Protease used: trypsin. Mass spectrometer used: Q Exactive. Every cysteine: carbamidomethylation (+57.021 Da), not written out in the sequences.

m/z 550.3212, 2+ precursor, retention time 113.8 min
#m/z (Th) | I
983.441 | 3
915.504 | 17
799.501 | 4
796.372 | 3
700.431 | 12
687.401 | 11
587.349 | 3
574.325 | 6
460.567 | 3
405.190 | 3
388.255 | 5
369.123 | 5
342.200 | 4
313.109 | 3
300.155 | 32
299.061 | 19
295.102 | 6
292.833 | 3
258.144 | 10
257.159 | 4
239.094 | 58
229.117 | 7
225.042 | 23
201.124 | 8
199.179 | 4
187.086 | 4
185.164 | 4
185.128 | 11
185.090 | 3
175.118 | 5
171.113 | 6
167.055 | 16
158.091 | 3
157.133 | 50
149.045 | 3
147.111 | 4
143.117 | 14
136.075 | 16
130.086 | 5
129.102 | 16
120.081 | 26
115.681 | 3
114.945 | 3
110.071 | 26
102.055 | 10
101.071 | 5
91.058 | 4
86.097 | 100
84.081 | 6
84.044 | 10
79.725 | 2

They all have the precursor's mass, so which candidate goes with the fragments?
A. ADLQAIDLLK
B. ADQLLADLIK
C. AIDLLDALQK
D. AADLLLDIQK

Best fit: C

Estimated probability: 0.99
What each peak is: 84.044 (immonium Q-17), 84.081 (immonium K-17), 86.097 (immonium L/I), 101.071 (immonium Q), 129.102 (y(1)-18), 130.086 (y(1)-17), 147.111 (y(1)), 157.133 (a(2)), 185.128 (b(2)), 201.124 (int ID-28), 229.117 (int ID), 257.159 (y(2)-18), 258.144 (y(2)-17), 300.155 (b(3)), 342.200 (int IDL), 388.255 (y(3)), 574.325 (y(5)), 687.401 (y(6)), 915.504 (y(8))